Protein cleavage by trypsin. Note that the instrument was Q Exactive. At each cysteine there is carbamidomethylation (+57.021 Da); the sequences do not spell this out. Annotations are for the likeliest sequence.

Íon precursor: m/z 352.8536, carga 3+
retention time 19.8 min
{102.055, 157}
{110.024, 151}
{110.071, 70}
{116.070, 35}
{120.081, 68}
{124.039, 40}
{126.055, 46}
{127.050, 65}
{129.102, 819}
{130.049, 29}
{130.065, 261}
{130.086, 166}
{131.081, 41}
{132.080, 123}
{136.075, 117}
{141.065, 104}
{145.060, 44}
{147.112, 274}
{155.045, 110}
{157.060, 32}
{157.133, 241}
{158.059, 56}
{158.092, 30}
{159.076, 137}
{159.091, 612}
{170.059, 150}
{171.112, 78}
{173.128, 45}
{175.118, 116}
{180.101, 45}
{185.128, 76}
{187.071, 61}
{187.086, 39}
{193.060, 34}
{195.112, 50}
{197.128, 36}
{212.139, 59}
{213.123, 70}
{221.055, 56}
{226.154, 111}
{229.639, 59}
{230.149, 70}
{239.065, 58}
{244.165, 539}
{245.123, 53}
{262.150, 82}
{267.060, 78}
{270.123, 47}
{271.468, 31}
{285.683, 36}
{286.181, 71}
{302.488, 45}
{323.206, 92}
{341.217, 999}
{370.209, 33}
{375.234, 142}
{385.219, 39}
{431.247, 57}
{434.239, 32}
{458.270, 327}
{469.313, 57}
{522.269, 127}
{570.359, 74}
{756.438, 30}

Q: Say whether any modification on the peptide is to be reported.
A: No modification to report.

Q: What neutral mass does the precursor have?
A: 1055.539 Da; that is (m/z − 1.00728) times 3.

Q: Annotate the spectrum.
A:
- y(1), 147.112
- y(2), 244.165
- y(3), 341.217
- y(3) 2+, 171.112
- y(4), 469.313
- y(5), 570.359
- y(5) 2+, 285.683
- y(6), 756.438
- y(1)-H2O, 129.102
- y(1)-NH3, 130.086
- y(2)-H2O, 226.154
- y(3)-H2O, 323.206
- y(6)-NH3 2+, 370.209
- y(7)-H2O 2+, 434.239
- b(2)-NH3, 155.045
- immonium E, 102.055
- immonium W, 159.091

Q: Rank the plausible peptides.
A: NGEWTKPPK (high, 99%)

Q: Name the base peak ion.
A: Assignment for m/z 341.217: y(3), i.e. the last 3 residues (PPK), charge 1+.

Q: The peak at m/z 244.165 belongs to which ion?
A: m/z 244.165: y(2), the last 2 residues (PK), charge 1+.